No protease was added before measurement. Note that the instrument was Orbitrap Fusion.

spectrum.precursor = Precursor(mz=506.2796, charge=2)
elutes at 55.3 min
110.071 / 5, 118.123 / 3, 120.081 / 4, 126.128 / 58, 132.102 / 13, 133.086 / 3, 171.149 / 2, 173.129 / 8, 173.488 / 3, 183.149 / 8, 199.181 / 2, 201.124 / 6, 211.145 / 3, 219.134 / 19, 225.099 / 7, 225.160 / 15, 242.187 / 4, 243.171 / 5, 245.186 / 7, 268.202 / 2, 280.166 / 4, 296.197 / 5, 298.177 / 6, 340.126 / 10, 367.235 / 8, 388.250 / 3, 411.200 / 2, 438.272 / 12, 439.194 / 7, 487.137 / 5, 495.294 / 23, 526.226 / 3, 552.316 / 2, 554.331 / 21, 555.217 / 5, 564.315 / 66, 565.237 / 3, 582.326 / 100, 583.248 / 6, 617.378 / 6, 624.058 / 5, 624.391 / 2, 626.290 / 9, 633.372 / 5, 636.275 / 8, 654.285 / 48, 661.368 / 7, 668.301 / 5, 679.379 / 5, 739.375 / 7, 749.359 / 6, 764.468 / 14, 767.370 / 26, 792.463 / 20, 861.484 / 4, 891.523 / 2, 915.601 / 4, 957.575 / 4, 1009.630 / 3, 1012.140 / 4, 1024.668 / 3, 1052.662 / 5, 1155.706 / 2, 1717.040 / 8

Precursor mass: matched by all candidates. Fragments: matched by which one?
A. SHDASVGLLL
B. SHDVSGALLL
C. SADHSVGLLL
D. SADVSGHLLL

Candidate B. Matched b and y ions by option: 6 for A, 9 for B, 4 for C and 4 for D.

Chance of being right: 0.99
Fragment annotation: b7 654.285, b8 767.370, y1 132.102, b3 340.126, a7 626.290, b7-H2O 636.275, b4 439.194, a8 739.375, y2 245.186, b2 225.099, b6 583.248, b8-H2O 749.359, Imm-H 110.071, b6-H2O 565.237, b5 526.226, a4 411.200